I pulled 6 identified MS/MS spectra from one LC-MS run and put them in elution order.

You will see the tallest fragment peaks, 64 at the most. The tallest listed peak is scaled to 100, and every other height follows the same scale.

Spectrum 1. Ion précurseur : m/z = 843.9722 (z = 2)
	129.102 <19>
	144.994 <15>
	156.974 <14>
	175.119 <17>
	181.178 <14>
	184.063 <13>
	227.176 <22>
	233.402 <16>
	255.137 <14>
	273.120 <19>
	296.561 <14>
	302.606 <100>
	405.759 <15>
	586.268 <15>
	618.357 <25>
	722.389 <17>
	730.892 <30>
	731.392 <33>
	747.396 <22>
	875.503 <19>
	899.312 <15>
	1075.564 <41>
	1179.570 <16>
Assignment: LLTGNLAEKEVATATR
Confidence in the match: 0.90
Molecular formula: C72H127N21O25 | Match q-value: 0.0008 | Taxon: Aspergillus brasiliensis | Precursor neutral mass: 1685.930 Da
Fragment ions:
	129.102 <19> (unassigned)
	144.994 <15> (unassigned)
	156.974 <14> (unassigned)
	175.119 <17> (y1)
	181.178 <14> (unassigned)
	184.063 <13> (unassigned)
	227.176 <22> (b2)
	233.402 <16> (unassigned)
	255.137 <14> (unassigned)
	273.120 <19> (TGN internal)
	296.561 <14> (unassigned)
	302.606 <100> (unassigned)
	405.759 <15> (unassigned)
	586.268 <15> (unassigned)
	618.357 <25> (y6)
	722.389 <17> (y14-NH3(2+))
	730.892 <30> (y14(2+))
	731.392 <33> (y14(2+)+i)
	747.396 <22> (y7)
	875.503 <19> (y8)
	899.312 <15> (unassigned)
	1075.564 <41> (y10)
	1179.570 <16> (unassigned)

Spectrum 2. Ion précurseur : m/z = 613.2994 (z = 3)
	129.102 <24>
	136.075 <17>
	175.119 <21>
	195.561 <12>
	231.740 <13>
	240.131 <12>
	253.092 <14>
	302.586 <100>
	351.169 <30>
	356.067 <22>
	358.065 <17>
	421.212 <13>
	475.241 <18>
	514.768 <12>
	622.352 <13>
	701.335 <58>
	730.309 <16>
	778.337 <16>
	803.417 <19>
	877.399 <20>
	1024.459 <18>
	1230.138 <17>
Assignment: KGEFSDGGVFLPEYHR
Confidence in the match: 0.90
Molecular formula: C84H120N22O25 | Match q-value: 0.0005 | Taxon: Aspergillus brasiliensis | Precursor neutral mass: 1836.876 Da
Fragment ions:
	129.102 <24> (unassigned)
	136.075 <17> (imm(Y))
	175.119 <21> (y1)
	195.561 <12> (unassigned)
	231.740 <13> (unassigned)
	240.131 <12> (unassigned)
	253.092 <14> (unassigned)
	302.586 <100> (unassigned)
	351.169 <30> (y5(2+))
	356.067 <22> (unassigned)
	358.065 <17> (unassigned)
	421.212 <13> (unassigned)
	475.241 <18> (y3)
	514.768 <12> (unassigned)
	622.352 <13> (unassigned)
	701.335 <58> (y5)
	730.309 <16> (unassigned)
	778.337 <16> (b8)
	803.417 <19> (unassigned)
	877.399 <20> (b9)
	1024.459 <18> (b10)
	1230.138 <17> (unassigned)

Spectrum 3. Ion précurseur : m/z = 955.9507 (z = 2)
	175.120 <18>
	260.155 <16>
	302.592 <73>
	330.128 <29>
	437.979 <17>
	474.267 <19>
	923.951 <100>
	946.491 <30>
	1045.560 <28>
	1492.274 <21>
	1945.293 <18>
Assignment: [Acetyl]-ASEQFNM[Oxidation]VTKQDDLAR
Confidence in the match: 0.90
Molecular formula: C79H127N23O30S | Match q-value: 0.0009 | Taxon: Aspergillus brasiliensis | Precursor neutral mass: 1909.887 Da
Fragment ions:
	175.120 <18> (y1)
	260.155 <16> (unassigned)
	302.592 <73> (unassigned)
	330.128 <29> (b3)
	437.979 <17> (unassigned)
	474.267 <19> (y4)
	923.951 <100> (precursor-CH4SO(2+))
	946.491 <30> (y8)
	1045.560 <28> (y9)
	1492.274 <21> (unassigned)
	1945.293 <18> (unassigned)

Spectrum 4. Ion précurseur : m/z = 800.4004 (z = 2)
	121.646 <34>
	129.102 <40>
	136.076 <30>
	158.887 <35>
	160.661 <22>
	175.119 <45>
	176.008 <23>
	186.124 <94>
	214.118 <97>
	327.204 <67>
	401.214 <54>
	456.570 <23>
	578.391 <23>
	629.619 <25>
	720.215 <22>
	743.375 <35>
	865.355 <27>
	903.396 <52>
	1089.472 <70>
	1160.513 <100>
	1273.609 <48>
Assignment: NVLIAWC[Carbamidomethyl]GEGVPER
Confidence in the match: 0.99
Molecular formula: C70H110N20O21S | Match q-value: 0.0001 | Taxon: Aspergillus brasiliensis | Precursor neutral mass: 1598.786 Da
Fragment ions:
	121.646 <34> (unassigned)
	129.102 <40> (unassigned)
	136.076 <30> (unassigned)
	158.887 <35> (unassigned)
	160.661 <22> (unassigned)
	175.119 <45> (y1)
	176.008 <23> (unassigned)
	186.124 <94> (a2)
	214.118 <97> (b2)
	327.204 <67> (b3)
	401.214 <54> (y3)
	456.570 <23> (unassigned)
	578.391 <23> (unassigned)
	629.619 <25> (unassigned)
	720.215 <22> (unassigned)
	743.375 <35> (y7)
	865.355 <27> (unassigned)
	903.396 <52> (y8)
	1089.472 <70> (y9)
	1160.513 <100> (y10)
	1273.609 <48> (y11)

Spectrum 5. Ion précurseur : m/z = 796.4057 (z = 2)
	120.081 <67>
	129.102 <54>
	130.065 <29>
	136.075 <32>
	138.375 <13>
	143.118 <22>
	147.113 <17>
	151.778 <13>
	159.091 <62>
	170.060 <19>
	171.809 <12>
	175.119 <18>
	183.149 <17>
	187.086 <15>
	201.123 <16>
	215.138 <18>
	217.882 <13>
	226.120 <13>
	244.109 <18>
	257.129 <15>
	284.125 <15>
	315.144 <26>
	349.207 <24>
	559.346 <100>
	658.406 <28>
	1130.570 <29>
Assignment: AGWFDDEIVPITTK
Confidence in the match: 0.90
Molecular formula: C74H110N16O23 | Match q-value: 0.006 | Taxon: Aspergillus brasiliensis | Precursor neutral mass: 1590.797 Da
Fragment ions:
	120.081 <67> (imm(F))
	129.102 <54> (y1-H2O)
	130.065 <29> (unassigned)
	136.075 <32> (unassigned)
	138.375 <13> (unassigned)
	143.118 <22> (unassigned)
	147.113 <17> (y1)
	151.778 <13> (unassigned)
	159.091 <62> (imm(W))
	170.060 <19> (unassigned)
	171.809 <12> (unassigned)
	175.119 <18> (unassigned)
	183.149 <17> (unassigned)
	187.086 <15> (unassigned)
	201.123 <16> (unassigned)
	215.138 <18> (IT internal)
	217.882 <13> (unassigned)
	226.120 <13> (unassigned)
	244.109 <18> (GW internal)
	257.129 <15> (unassigned)
	284.125 <15> (unassigned)
	315.144 <26> (b3)
	349.207 <24> (y3)
	559.346 <100> (y5)
	658.406 <28> (y6)
	1130.570 <29> (unassigned)

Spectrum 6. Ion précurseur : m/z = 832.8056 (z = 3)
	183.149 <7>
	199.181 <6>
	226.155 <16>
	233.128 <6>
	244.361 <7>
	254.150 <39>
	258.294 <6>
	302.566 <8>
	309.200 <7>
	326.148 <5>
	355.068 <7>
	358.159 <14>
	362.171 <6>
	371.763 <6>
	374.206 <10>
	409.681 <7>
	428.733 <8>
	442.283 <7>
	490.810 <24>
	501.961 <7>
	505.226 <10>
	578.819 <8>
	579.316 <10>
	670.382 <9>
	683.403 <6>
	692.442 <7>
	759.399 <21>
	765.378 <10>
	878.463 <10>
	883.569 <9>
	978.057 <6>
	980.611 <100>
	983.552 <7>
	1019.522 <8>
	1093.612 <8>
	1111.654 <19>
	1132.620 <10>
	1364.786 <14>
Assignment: VLGQDFVPYLPGVMPPLLTVAAAK
Confidence in the match: 0.90
Molecular formula: C119H190N26O30S | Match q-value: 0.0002 | Taxon: Aspergillus brasiliensis | Precursor neutral mass: 2495.395 Da
Fragment ions:
	183.149 <7> (unassigned)
	199.181 <6> (unassigned)
	226.155 <16> (unassigned)
	233.128 <6> (unassigned)
	244.361 <7> (unassigned)
	254.150 <39> (PGV internal)
	258.294 <6> (unassigned)
	302.566 <8> (unassigned)
	309.200 <7> (unassigned)
	326.148 <5> (unassigned)
	355.068 <7> (unassigned)
	358.159 <14> (unassigned)
	362.171 <6> (DFV internal)
	371.763 <6> (unassigned)
	374.206 <10> (PYL internal)
	409.681 <7> (unassigned)
	428.733 <8> (unassigned)
	442.283 <7> (y9(2+))
	490.810 <24> (y10(2+))
	501.961 <7> (unassigned)
	505.226 <10> (unassigned)
	578.819 <8> (unassigned)
	579.316 <10> (unassigned)
	670.382 <9> (unassigned)
	683.403 <6> (unassigned)
	692.442 <7> (unassigned)
	759.399 <21> (b7)
	765.378 <10> (unassigned)
	878.463 <10> (unassigned)
	883.569 <9> (y9)
	978.057 <6> (unassigned)
	980.611 <100> (y10)
	983.552 <7> (y19-H2O(2+))
	1019.522 <8> (b9)
	1093.612 <8> (unassigned)
	1111.654 <19> (y11)
	1132.620 <10> (b10)
	1364.786 <14> (y14)

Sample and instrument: This one is from Aspergillus brasiliensis CBS 101740. Experimental condition: strain: CBS 101740; material: conidia; treatment: untreated control; dose: 0 J/cm2. Cleaved with trypsin. MS instrument: Q Exactive HF.